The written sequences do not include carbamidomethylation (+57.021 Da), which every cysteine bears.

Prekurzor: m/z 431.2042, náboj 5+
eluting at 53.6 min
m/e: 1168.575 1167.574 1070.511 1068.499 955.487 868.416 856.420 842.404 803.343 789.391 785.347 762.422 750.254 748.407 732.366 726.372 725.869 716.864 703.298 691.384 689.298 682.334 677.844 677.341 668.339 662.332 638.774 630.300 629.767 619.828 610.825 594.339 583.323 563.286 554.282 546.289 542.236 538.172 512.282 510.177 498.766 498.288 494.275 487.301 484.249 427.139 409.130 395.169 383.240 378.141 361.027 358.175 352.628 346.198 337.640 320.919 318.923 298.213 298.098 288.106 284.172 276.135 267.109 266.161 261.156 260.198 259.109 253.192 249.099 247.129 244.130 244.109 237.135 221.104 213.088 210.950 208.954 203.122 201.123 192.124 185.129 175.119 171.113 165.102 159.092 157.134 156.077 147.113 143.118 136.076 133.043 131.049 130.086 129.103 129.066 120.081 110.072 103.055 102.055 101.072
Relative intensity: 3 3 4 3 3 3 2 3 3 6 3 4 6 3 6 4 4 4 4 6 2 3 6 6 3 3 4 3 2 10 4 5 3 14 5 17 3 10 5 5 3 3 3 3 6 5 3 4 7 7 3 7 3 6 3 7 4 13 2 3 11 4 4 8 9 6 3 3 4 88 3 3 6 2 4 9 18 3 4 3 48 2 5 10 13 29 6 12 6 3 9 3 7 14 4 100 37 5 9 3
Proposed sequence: FQEHCPDLERQEAEVHK, very high
Elemental formula: C91H138N28O31S
Bond coverage: 12 of 16
From protein: Periplakin (PPL, O60437)
Position in protein: 690-706
Peak labels: Q immonium (101.072); E immonium (102.055); H immonium (110.072); F immonium (120.081); y1-18 (129.103); y1-17 (130.086); C(cam) immonium (133.043); y1 (147.113); y3^2 (192.124); b2-17 (259.109); y2-18 (266.161); b2 (276.135); y2 (284.172); y3 (383.240); int(QEH) (395.169); int(EHC-18) (409.130); int(EHC) (427.139); y12^3 (484.249); y4-18 (494.275); y8^2 (498.766); int(HCPD) (510.177); y4 (512.282); b4 (542.236); y9-18^2 (554.282); y9^2 (563.286); y5 (583.323); y10-18^2 (610.825); y10^2 (619.828); y11-18^2 (668.339); y11^2 (677.341); y11^2 iso1 (677.844); y12-18^2 (716.864); y12^2 (725.869); y12^2 iso1 (726.372); b12^2 (785.347)

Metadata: Sample: Homo sapiens. Sample conditions: material: stimulated saliva; extract: LysC and trypsin digest; method: nano-LC C18 reversed phase, Q Exactive HF, top12 DDA HCD. Digestion enzyme: trypsin. How were the ions fragmented? By HCD.